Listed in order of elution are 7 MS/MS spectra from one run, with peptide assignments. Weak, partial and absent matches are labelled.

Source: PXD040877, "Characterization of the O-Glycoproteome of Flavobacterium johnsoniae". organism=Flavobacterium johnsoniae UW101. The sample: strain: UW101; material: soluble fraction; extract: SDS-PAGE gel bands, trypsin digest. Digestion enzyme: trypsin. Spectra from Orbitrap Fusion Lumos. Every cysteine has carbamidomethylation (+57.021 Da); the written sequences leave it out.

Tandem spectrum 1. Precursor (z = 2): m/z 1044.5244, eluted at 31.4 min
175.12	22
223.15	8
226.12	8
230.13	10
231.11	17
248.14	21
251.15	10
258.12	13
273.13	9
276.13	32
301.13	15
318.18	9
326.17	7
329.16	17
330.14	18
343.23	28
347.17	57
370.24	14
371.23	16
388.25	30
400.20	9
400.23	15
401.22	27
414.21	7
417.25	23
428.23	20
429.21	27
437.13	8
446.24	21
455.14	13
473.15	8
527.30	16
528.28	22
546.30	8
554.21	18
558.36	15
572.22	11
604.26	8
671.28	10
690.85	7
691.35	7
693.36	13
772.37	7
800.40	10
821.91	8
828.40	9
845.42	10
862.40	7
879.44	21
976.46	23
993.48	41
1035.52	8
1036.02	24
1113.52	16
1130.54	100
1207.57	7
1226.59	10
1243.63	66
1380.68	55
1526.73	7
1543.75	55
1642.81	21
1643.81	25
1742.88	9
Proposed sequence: QFAVVYHLHNWFENKR [confident]
PTMs: none
Monoisotopic mass: 2087.0490 Da
Intensity explained: 77%
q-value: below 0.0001
Organism: Flavobacterium johnsoniae
Identified fragments:
mz,ion
1130.54,y(8)
1243.63,y(9)
347.17,b(3)
1543.75,y(11)
1380.68,y(10)
993.48,y(7)
276.13,b(2)
429.21,b(4)-17
1643.81,y(12) M+1
1036.02,precursor-17^2
417.25,y(3)
976.46,y(7)-17
528.28,b(5)-17
175.12,y(1)
446.24,b(4)
248.14,a(2)
1642.81,y(12)
879.44,y(6)
428.23,b(4)-18
330.14,b(3)-17
329.16,b(3)-18
527.30,b(5)-18
1113.52,y(8)-17
400.23,y(3)-17
301.13,internal-YH
693.36,y(5)
258.12,b(2)-18
251.15,internal-HL
845.42,b(7)
1226.59,y(9)-17
400.20,internal-VYH
318.18,internal-FAV
273.13,internal-YH-28
828.40,b(7)-17
223.15,internal-HL-28
1035.52,precursor-18^2
546.30,y(4)
821.91,y(12)^2
1526.73,y(11)-17
691.35,y(10)^2 M+1
690.85,y(10)^2
772.37,y(11)^2
414.21,internal-YHL

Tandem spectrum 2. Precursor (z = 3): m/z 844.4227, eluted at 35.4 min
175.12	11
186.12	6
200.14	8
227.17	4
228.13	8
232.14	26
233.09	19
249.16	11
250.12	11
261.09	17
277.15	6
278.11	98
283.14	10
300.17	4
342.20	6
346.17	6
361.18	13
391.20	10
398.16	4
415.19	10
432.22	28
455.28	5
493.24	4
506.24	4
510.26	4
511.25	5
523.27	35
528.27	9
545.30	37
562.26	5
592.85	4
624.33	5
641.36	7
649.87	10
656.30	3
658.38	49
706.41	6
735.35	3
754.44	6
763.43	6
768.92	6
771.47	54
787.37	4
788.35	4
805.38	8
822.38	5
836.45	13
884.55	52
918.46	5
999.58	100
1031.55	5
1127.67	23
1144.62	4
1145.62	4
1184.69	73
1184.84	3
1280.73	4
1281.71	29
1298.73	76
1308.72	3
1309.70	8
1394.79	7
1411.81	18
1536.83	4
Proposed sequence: YLLTIHDVHFIEEVSPDPNHR [probable]
PTMs: none
Monoisotopic mass: 2530.2605 Da
Intensity explained: 7%
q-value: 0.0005
Organism: Flavobacterium johnsoniae
Identified fragments:
mz,ion
523.27,y(4)
175.12,y(1)
249.16,a(2)
277.15,b(2)
822.38,y(7)
506.24,y(4)-17
735.35,y(6)

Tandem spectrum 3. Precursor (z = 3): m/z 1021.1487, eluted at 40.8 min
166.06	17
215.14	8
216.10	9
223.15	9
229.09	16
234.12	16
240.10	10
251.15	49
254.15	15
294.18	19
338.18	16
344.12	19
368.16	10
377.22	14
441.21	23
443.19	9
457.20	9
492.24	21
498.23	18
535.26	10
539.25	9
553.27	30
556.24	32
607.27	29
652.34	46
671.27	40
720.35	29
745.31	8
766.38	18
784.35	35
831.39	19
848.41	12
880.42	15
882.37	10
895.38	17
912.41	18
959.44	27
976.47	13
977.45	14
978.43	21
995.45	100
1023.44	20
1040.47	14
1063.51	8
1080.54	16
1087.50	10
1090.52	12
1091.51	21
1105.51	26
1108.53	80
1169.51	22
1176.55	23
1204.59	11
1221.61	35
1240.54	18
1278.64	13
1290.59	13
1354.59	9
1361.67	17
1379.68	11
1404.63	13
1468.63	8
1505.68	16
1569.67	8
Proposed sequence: IHSSQVNNDLLGTLTNNAEQQLDDM(+15.99)FK [confident]
PTMs: oxidation on M25
Monoisotopic mass: 3060.4458 Da
Intensity explained: 88%
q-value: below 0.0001
Organism: Flavobacterium johnsoniae
Identified fragments:
mz,ion
995.45,b(9)
1108.53,b(10)
251.15,b(2)
652.34,b(6)
671.27,y(5)
1221.61,b(11)
784.35,y(6)
556.24,y(4)
553.27,b(5)
607.27,y(5)-64
720.35,y(6)-64
1105.51,y(9)-64
441.21,y(3)
1176.55,y(10)-64
1169.51,y(9)
1091.51,y(19)^2
978.43,b(9)-17
492.24,y(4)-64
1023.44,y(8)-17
294.18,y(2)
344.12,internal-NND
498.23,b(9)^2
1240.54,y(10)
912.41,y(7)
766.38,b(7)
895.38,y(7)-17
1361.67,b(13)-18
1080.54,a(10)
229.09,internal-NN
1505.68,y(13)-64
338.18,b(3)
880.42,b(8)
1040.47,y(8)
377.22,y(3)-64
977.45,y(17)^2
1404.63,y(12)-64
976.47,y(8)-64
1278.64,b(12)
1290.59,y(11)-64
848.41,y(7)-64
1090.52,b(10)-18
1204.59,b(11)-17
1379.68,b(13)
535.26,b(5)-18
457.20,internal-NNDL
1354.59,y(11)
223.15,a(2)
216.10,internal-SQ
443.19,internal-VNND
1569.67,y(13)
215.14,internal-TL
1468.63,y(12)

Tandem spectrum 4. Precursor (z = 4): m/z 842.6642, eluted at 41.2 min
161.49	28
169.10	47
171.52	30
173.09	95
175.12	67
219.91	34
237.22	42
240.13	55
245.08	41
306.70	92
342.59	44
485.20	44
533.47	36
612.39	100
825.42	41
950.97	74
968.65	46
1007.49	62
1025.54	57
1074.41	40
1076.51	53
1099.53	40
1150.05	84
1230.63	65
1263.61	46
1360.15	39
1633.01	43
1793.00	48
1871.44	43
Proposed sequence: TALPAAM(+15.99)AVEVFHNFSLVHDDIMDDAPLRR [possible]
Identified fragments:
mz,ion
612.39,y(5)
173.09,b(2)
306.70,y(5)^2
175.12,y(1)
1007.49,y(17)^2
240.13,internal-PAA
1263.61,b(23)^2
825.42,y(7)-17

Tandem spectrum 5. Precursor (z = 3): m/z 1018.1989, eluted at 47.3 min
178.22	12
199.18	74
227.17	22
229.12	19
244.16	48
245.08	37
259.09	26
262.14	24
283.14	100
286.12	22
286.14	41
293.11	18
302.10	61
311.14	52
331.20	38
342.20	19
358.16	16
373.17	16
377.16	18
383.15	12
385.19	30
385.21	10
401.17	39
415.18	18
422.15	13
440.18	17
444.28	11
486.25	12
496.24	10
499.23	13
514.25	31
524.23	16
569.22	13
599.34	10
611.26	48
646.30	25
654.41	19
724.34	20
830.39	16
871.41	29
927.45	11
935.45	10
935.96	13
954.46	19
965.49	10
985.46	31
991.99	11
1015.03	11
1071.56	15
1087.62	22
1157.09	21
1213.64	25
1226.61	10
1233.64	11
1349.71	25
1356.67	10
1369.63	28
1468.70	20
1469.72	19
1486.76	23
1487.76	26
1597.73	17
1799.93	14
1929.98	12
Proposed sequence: IIDEGVLGDLVEAEIHFDRYNPLLSPK [probable]
PTMs: none
Monoisotopic mass: 3051.5917 Da
Intensity explained: 39%
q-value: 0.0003
Organism: Flavobacterium johnsoniae
Identified fragments:
mz,ion
199.18,a(2)
302.10,internal-DEG
244.16,y(2)
286.14,internal-EGV
401.17,internal-DEGV
331.20,y(3)
1487.76,y(12) M+1
1213.64,y(21)^2
1349.71,y(11)
1486.76,y(12)
227.17,b(2)
1087.62,y(9)
1157.09,y(20)^2
342.20,b(3)
654.41,y(6)
415.18,internal-IDEG
358.16,internal-IDE
1799.93,y(15)
444.28,y(4)
385.21,internal-VLGD

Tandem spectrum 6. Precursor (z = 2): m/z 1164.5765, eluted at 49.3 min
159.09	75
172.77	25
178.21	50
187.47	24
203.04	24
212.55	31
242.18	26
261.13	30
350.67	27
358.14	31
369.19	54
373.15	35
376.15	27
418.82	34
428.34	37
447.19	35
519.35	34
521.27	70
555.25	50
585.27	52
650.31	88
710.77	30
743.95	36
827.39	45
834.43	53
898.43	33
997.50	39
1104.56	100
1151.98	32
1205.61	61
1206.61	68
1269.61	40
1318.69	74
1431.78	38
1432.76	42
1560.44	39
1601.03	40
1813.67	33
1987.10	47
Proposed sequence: ISWADLM(+15.99)ILTGNVALESM(+15.99)GFK [probable]
PTMs: oxidation on M7 and oxidation on M18
Monoisotopic mass: 2327.1541 Da
Intensity explained: 61%
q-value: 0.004
Organism: Flavobacterium johnsoniae
Identified fragments:
mz,ion
1104.56,y(11)-64
650.31,y(6)-64
159.09,imm(W)
1318.69,y(13)-64
521.27,y(5)-64
1206.61,y(12)-64 M+1
1205.61,y(12)-64
369.19,b(3)-18
834.43,y(8)-64
585.27,y(5)
555.25,b(5)-18
827.39,y(7)
1269.61,y(12)
997.50,y(9)
1431.78,y(14)-64
373.15,internal-WAD
447.19,internal-ADLM(+15.99)
898.43,y(8)
376.15,internal-DLM(+15.99)

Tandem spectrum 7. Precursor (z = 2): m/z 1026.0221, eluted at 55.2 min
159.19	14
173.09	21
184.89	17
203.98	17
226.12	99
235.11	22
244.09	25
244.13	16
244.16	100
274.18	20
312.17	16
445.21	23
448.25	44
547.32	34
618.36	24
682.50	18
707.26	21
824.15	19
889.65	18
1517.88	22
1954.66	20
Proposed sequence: ATAVDFDQLLEMVAVGFPK [probable]
PTMs: none
Monoisotopic mass: 2050.0445 Da
Intensity explained: 59%
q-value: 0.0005
Organism: Flavobacterium johnsoniae
Identified fragments:
mz,ion
244.16,y(2)
226.12,b(3)-18
448.25,y(4)
547.32,y(5)
244.09,internal-DQ
618.36,y(6)
173.09,b(2)
244.13,b(3)